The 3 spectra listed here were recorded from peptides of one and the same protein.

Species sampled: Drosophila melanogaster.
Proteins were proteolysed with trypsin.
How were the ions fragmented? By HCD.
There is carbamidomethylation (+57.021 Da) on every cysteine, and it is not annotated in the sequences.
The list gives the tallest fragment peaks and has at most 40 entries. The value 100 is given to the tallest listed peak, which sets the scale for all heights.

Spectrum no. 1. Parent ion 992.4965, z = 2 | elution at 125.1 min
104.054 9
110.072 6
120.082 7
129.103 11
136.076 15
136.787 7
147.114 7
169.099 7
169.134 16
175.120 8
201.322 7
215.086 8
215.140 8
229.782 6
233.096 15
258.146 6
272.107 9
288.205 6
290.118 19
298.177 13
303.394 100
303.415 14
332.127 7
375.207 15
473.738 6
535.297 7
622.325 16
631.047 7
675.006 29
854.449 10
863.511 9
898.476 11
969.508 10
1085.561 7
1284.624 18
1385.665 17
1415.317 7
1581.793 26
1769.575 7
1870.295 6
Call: MTGLPVTGEEAYISGMVTK 99%
Fragment assignments: 147.114: y1+, 535.297: y5+, 622.325: y6+, 898.476: y8+, 969.508: y9+, 1284.624: y12+, 1385.665: y13+, 1581.793: y15+, 233.096: b2+, 290.118: b3+, 129.103: y1-H2O+, 215.086: b2-H2O+, 272.107: b3-H2O+, 258.146: int VTG, 298.177: int PVT, 104.054: imm. M, 136.076: imm. Y

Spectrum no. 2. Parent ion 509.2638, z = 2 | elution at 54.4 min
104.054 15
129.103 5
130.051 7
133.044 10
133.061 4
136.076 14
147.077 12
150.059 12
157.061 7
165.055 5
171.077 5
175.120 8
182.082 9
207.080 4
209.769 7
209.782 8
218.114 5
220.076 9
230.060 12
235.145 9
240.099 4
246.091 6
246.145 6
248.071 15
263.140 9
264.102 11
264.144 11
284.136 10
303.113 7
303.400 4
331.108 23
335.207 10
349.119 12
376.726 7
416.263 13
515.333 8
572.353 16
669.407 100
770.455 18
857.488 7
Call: CSTPGVAVAR 99%
Fragment assignments: 175.120: y1+, 416.263: y4+, 515.333: y5+, 572.353: y6+, 669.407: y7+, 335.207: y7++, 770.455: y8+, 857.488: y9+, 248.071: b2+, 349.119: b3+, 376.726: y8-H2O++, 230.060: b2-H2O+, 331.108: b3-H2O+, 133.044: a1+, 220.076: a2+

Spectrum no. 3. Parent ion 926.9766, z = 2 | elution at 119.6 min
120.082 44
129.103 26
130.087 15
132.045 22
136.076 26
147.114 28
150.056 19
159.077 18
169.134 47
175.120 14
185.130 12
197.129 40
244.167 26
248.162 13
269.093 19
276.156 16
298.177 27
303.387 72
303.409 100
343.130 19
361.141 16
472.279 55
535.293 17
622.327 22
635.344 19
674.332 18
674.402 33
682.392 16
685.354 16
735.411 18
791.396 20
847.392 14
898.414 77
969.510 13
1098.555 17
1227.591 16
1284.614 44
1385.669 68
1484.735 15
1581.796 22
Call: TGLPVTGEEAYISGMVTK 99%
Fragment assignments: 147.114: y1+, 248.162: y2+, 535.293: y5+, 622.327: y6+, 735.411: y7+, 969.510: y9+, 1098.555: y10+, 1227.591: y11+, 1284.614: y12+, 1385.669: y13+, 1484.735: y14+, 1581.796: y15+, 791.396: y15++, 159.077: b2+, 129.103: y1-H2O+, 130.087: y1-NH3+, 244.167: a3+, 298.177: int PVT, 136.076: imm. Y

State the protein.
Enoyl-CoA hydratase domain-containing protein 3, mitochondrial (Dmel\CG6984, Q7K1C3).

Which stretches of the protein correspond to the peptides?
CSTPGVAVAR (167-176), MTGLPVTGEEAYISGMVTK (188-206), TGLPVTGEEAYISGMVTK (189-206).

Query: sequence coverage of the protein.
Residues covered: 29; residues in the protein: 285; coverage: 10%.